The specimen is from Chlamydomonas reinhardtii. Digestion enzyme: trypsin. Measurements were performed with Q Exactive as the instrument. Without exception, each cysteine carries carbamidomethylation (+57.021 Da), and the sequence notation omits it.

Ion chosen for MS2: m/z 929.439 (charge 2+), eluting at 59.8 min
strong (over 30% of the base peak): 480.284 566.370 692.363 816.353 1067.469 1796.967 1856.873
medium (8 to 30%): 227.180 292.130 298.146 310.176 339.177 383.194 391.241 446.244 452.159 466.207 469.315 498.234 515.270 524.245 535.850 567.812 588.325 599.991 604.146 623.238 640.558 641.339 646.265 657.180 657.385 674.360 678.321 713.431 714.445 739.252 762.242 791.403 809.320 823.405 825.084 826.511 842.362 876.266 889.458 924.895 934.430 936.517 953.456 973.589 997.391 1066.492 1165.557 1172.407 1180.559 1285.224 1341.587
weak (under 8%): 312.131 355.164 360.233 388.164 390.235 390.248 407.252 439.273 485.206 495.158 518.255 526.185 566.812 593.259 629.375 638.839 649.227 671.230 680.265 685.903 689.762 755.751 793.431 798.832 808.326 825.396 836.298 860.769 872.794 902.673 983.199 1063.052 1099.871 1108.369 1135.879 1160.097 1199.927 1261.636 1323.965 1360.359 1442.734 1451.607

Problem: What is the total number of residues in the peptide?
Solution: 15 residues long.

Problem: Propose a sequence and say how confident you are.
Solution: IIYQCLN[+0.9840]EMPDGLYK - secure

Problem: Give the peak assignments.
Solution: y2 = 310.176; PDGL internal = 383.194; b3 = 390.235; YQC internal = 452.159; y4 = 480.284; y6-H2O = 674.360; b5 = 678.321; y6 = 692.363; b6 = 791.403; y13^2+ = 816.353; y7 = 823.405; y8-H2O = 934.430; y9 = 1067.469; y10 = 1180.559; y12-NH3 = 1451.607

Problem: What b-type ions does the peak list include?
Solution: b3, b5 and b6.

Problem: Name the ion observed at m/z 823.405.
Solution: The signal at m/z 823.405 is annotated y7: the last 7 residues (MPDGLYK), charge 1+.

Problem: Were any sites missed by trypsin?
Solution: Missed sites: 0.

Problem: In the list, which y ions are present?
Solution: y2, y4, y6, y7, y9, y10 and y13.